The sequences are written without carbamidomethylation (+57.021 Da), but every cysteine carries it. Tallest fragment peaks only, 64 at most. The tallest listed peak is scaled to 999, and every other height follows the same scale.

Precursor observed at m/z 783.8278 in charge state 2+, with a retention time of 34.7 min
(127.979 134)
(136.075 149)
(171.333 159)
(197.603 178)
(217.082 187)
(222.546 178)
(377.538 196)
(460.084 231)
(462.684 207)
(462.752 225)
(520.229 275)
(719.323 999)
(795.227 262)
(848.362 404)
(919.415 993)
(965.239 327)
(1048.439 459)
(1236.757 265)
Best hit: TDSSQEAEAQANCR
Estimated probability: 90%
Molecular formula: C58H95N21O28S
Calculated mass: 1565.6376 Da
Cleavages seen: 6 of 13
Protein match: Exportin-5 (Xpo5, Q924C1)
Position in protein: 209-222
Organism: Mus musculus
Measured neutral mass: 1565.641 Da
Stretches of unproven order: T1-D2, S3-Q5, A9-Q10, A11-R14
Ion assignments:
(127.979 134) ?
(136.075 149) ?
(171.333 159) ?
(197.603 178) ?
(217.082 187) b2
(222.546 178) ?
(377.538 196) ?
(460.084 231) ?
(462.684 207) ?
(462.752 225) ?
(520.229 275) y4
(719.323 999) y6
(795.227 262) ?
(848.362 404) y7
(919.415 993) y8
(965.239 327) ?
(1048.439 459) y9
(1236.757 265) ?

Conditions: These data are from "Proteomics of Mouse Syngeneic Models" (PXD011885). Source organism: Mus musculus. Ten commonly used mouse syngeneic tumor models were characterised by proteomics, alongside genomics and transcriptomics, to compare them with human tumors for immuno-oncology model selection. Cells grown in vitro and tumors grown in immunocompetent strain-matched mice were split into membrane-enriched and soluble fractions. These runs are membrane fractions, one per model. Lysis in 100 mM sodium carbonate; 20,000 g pellet as membrane fraction solubilised in RIPA; FASP digestion with trypsin/LysC; nano-LC C18 EASY-Spray column on Q Exactive, label-free (LFQ). Conditions of this sample: strain: EMT6; tumor type: breast cancer; extract: membrane-enriched fraction. Proteolysis was carried out with trypsin. Spectra were acquired by HCD fragmentation; the instrument was Q Exactive.